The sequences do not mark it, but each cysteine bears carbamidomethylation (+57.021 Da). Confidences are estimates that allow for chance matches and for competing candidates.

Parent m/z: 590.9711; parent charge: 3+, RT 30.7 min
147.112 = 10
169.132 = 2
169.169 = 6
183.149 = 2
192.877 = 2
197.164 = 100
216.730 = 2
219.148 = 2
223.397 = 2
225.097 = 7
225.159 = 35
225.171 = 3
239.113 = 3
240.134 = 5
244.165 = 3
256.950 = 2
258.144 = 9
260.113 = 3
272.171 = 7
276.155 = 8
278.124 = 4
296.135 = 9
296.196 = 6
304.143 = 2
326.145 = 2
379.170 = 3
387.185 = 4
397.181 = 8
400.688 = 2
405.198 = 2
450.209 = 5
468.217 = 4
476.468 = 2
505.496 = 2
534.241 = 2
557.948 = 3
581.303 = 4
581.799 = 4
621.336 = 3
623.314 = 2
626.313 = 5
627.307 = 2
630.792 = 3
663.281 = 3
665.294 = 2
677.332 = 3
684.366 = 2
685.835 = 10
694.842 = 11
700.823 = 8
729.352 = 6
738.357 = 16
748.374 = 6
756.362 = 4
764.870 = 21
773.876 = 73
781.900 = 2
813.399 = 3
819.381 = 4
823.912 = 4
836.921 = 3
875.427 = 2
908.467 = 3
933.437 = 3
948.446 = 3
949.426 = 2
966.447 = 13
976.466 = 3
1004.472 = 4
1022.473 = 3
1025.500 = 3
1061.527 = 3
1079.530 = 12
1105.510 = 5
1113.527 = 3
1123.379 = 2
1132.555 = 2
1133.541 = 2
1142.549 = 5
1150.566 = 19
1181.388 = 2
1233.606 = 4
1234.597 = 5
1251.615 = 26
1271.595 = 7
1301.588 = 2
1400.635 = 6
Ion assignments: 147.112 = y1 | 197.164 = a2 | 225.097 = internal SH | 225.159 = b2 | 239.113 = internal HT | 258.144 = y2-H2O | 276.155 = y2 | 278.124 = internal ASH-H2O | 296.135 = internal ASH | 296.196 = b3 | 326.145 = internal SHT | 387.185 = y3-H2O | 397.181 = internal ASHT | 405.198 = y3 | 534.241 = y4 | 621.336 = b6 | 626.313 = y10(2+) | 663.281 = y5 | 685.835 = y11-H2O(2+) | 694.842 = y11(2+) | 729.352 = y12-H2O(2+) | 738.357 = y12(2+) | 748.374 = b13(2+) | 764.870 = y13-H2O(2+) | 773.876 = y13(2+) | 819.381 = y6 | 948.446 = y7-H2O | 949.426 = y7-NH3 | 966.447 = y7 | 1061.527 = y8-H2O | 1079.530 = y8 | 1132.555 = y9-H2O | 1133.541 = y9-NH3 | 1150.566 = y9 | 1233.606 = y10-H2O | 1234.597 = y10-NH3 | 1251.615 = y10
ID: [Delta:H(2)C(2)]-VVASHTAIFREEEEK (prob. 85%) or another sequence or form (prob. 15%)
Calculated monoisotopic mass: 1769.8948 Da
Mass error: -1.9 ppm
From protein: 30S ribosomal protein S1 (rpsA, A5FG81)
Residues: 536-550
Taxon: Flavobacterium johnsoniae

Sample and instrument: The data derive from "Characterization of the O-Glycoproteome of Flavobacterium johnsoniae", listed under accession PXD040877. Species sampled: Flavobacterium johnsoniae UW101. The sample: strain: UW101; extract: SDS-PAGE gel bands, trypsin digest. The enzyme used for digestion was trypsin. Spectrometer: Orbitrap Fusion Lumos.